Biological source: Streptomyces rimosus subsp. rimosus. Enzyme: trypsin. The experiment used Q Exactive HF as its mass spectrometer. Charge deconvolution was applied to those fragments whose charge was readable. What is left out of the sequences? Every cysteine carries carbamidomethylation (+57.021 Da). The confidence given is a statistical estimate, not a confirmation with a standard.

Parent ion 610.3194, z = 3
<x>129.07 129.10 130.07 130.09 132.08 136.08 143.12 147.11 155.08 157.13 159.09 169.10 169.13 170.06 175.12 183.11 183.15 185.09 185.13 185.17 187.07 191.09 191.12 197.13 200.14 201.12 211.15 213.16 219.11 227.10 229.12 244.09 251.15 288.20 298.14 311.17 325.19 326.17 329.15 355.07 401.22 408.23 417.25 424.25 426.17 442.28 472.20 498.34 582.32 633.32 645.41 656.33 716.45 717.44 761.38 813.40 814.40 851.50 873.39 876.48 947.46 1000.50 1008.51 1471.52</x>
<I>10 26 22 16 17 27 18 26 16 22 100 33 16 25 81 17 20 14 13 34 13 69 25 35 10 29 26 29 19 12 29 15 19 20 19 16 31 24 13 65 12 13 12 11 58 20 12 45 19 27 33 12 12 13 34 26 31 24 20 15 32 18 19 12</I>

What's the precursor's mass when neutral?
First m/z − 1.00728, then × 3: 1827.936 Da.

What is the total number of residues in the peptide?
15 residues.

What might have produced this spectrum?
LAENIDLIWQTDELR
Match confidence: very strong
Other candidates: n/a

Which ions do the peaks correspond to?
175.12,y1
288.20,y2
417.25,y3
633.32,y5
761.38,y6
947.46,y7
185.13,b2
656.33,b6
814.40,y13-17^2+
157.13,a2
472.20,internal-ENID
159.09,W immonium

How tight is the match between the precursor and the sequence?
The mass error is -0.2 ppm, as the calculated m/z is 610.3195.

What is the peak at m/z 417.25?
Assignment for m/z 417.25: y3, i.e. the last 3 residues (ELR), charge 1+.